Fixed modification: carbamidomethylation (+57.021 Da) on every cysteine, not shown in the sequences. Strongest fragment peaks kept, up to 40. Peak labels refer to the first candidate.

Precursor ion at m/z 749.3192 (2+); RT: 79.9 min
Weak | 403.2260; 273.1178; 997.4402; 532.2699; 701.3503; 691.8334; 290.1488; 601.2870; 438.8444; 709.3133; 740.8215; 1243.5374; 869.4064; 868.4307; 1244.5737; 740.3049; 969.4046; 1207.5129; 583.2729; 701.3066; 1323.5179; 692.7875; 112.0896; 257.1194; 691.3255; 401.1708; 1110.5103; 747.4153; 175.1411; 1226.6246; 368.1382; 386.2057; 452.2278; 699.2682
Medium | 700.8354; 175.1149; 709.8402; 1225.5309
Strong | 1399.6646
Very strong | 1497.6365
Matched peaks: 290.1488: y2+ | 403.2260: y3+ | 532.2699: y4+ | 699.2682: y5+ | 692.7875: y11++ | 1323.5179: b11+ | 273.1178: y2-NH3+ | 386.2057: y3-NH3+ | 601.2870: y5-H3PO4+ | 997.4402: b9-H3PO4+ | 1110.5103: b10-H3PO4+ | 1225.5309: b11-H3PO4+ | 740.3049: parent-H2O++
Leading candidate: [+42.0106]-ASGQQERS[+79.9663]ELDR - 99%
Modifications: acetylation on the N-terminus and phosphorylation on S8
Precursor mass error: -1.2 ppm
Intensity explained: 15%
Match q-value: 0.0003
Neutral mass: 1496.624 Da
Residues the ladder does not order: S2-R7

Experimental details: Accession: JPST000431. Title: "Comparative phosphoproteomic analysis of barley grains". The study asks how abscisic acid signalling through protein phosphorylation changes during after-ripening, when barley seed dormancy is lost. Phosphoproteomes of embryos from barley grains were compared. Recorded for this sample: organism: Hordeum vulgare; material: seed embryo; extract: phosphopeptide enrichment (HAMMOC). Proteins were subjected to digestion with trypsin. Run on TripleTOF 5600.